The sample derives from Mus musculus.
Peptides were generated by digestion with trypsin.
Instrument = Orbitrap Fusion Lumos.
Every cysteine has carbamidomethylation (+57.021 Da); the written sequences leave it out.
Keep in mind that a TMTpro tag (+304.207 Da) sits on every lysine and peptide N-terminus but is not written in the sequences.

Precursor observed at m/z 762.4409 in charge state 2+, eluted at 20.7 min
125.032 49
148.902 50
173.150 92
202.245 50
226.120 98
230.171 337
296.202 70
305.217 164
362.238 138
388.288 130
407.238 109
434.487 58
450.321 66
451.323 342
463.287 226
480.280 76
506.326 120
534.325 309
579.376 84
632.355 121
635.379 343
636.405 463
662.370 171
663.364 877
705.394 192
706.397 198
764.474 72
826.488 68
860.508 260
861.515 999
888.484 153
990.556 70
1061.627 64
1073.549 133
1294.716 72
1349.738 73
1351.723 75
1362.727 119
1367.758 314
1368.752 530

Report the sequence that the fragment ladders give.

The precursor ion at m/z 762.4409 carries charge 2+, so its neutral mass is 1522.867 Da.

y fragments, read from the C-terminus, starting with one water and one proton (19.018):
y1 451.323: +432.305 = K(+304.21)
y2 579.376: +128.053 = Q
y3 636.405: +57.029 = G
y4 764.474: +128.069 = Q
y5 861.515: +97.041 = P
y6 990.556: +129.041 = E
Difference between MH+ and the last y ion: 533.32 = a mass that would fit Q + T, after taking off the terminal +304.21

For the b series, read from the N-terminus and start from a proton (1.007):
b1 362.238: +361.231 = G with the terminal +304.21
b2 463.287: +101.049 = T
b3 534.325: +71.038 = A
b4 663.364: +129.039 = E
b6 888.484: +225.120 = a mass that would fit P + Q
b8 1073.549: +185.065 = a mass that would fit A + N, or G + Q
From the end of the b ladder to the whole peptide (MH+, less water): 432.31 = K(+304.21)

Peptide: GTAEPQGQK | calculated mass: 1522.860 Da.

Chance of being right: 99%
Peak labels: 226.120 (int PQ) | 305.217 (intact tag) | 362.238 (b1) | 451.323 (y1) | 463.287 (b2) | 506.326 (a3) | 534.325 (b3) | 579.376 (y2) | 636.405 (y3) | 663.364 (b4) | 764.474 (y4) | 861.515 (y5) | 888.484 (b6) | 990.556 (y6) | 1073.549 (b8)